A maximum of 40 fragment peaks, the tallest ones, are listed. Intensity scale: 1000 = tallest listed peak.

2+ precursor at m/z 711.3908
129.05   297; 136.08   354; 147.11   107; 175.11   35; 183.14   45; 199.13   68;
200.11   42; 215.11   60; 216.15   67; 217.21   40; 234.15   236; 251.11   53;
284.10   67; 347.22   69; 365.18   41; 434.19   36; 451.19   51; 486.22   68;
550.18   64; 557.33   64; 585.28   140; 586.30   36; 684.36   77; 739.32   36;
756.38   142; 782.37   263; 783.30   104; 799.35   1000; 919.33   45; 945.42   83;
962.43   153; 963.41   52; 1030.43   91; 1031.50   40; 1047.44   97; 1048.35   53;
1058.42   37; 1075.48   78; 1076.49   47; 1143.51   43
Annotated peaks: 147.11 (y1 +K) | 234.15 (y2 +S) | 347.22 (y3 +I) | 200.11 (b1 +[+43.0058]-R) | 486.22 (b4 +AQS) | 585.28 (b5 +V) | 684.36 (b6 +V) | 799.35 (b7 +D) | 962.43 (b8 +Y) | 1075.48 (b9 +L) | 129.05 (y1-H2O) | 216.15 (y2-H2O) | 782.37 (b7-NH3) | 945.42 (b8-NH3) | 1058.42 (b9-NH3) | 557.33 (a5) | 136.08 (Y immonium) | 586.30 (b5 isotope) | 783.30 (b7-NH3 isotope) | 963.41 (b8 isotope) | 1076.49 (b9 isotope)
Peptide: [+43.0058]-RAQSVVDYLISK
Match probability: 80%
Observed mass: 1420.767 Da

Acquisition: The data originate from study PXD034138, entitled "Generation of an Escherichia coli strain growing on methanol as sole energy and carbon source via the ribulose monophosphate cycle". The sample material stems from Escherichia coli. The sample: material: cells. Protein digestion was performed with trypsin. Spectra from Orbitrap Fusion Lumos. Fragments were measured at unit resolution, so match them within 0.5 m/z.